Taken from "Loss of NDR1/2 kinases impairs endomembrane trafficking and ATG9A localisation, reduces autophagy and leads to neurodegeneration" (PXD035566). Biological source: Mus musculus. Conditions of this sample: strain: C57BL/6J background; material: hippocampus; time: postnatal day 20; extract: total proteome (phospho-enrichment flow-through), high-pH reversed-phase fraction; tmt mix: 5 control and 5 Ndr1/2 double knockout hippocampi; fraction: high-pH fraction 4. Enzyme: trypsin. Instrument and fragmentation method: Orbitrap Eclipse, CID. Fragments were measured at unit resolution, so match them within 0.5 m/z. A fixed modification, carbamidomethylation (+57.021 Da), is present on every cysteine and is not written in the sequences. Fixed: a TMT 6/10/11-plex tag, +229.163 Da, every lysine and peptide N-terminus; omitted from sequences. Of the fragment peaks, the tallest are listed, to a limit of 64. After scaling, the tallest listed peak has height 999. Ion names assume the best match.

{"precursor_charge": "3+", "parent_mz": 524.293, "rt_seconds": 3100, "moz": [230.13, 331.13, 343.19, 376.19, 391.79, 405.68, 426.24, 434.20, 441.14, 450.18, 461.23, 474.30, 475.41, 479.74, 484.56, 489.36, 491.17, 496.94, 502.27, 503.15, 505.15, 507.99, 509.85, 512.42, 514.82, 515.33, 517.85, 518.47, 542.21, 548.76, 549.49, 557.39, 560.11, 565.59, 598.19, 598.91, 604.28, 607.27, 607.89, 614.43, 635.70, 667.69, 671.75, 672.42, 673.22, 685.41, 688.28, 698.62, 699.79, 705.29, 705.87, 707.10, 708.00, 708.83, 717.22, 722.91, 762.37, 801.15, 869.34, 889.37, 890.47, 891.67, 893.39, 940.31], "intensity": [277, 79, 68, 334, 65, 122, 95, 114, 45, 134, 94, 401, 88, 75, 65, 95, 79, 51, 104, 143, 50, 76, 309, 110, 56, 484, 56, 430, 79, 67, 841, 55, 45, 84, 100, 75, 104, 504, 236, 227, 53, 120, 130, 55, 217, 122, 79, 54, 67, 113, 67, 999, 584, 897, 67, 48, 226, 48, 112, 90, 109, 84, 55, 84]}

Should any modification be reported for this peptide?
None.

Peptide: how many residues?
9 residues long.

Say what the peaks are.
331.13 a1+; 376.19 y1+; 426.24 b5-H2O++; 474.30 b2+; 475.41 b2+ M+1; 515.33 y2-NH3+; 518.47 parent-H2O+++; 549.49 y7++; 607.27 y8++; 614.43 y3-NH3+; 688.28 b4-H2O+; 869.34 b5+; 940.31 b6+

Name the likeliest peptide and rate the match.
* EDMTYAVRK (fairly confident, 95%)